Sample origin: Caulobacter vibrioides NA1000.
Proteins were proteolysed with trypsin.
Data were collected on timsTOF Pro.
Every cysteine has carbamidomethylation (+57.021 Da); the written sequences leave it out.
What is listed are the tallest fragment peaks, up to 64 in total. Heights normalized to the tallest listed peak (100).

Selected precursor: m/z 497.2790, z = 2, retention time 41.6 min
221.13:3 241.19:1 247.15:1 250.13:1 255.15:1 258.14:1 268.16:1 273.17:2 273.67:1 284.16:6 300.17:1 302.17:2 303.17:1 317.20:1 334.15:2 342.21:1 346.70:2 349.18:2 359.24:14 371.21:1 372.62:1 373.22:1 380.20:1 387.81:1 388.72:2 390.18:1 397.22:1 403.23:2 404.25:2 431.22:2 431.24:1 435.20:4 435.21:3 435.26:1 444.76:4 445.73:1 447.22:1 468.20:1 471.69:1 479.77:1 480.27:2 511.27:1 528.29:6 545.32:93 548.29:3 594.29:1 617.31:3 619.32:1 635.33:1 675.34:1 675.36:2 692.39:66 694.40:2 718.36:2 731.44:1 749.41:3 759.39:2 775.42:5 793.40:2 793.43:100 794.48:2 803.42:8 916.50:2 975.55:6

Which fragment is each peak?
y(3) +LAR = 359.24, y(4) +W = 545.32, y(5) +F = 692.39, y(5)^2 = 346.70, y(6) +T = 793.43, y(6)^2 = 397.22, b(3) +SLT = 302.17, y(3)-NH3 = 342.21, y(4)-NH3 = 528.29, y(5)-NH3 = 675.36, y(6)-H2O = 775.42, y(7)-H2O^2 = 444.76, b(3)-H2O = 284.16, b(5)-H2O = 617.31, int WL = 300.17, int FW = 334.15, int TFW = 435.20, int LTFW = 548.29

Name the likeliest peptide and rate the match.
SLTFWLAR 99%

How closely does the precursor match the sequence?
Error in ppm: -0.9 (calculated m/z 497.2795).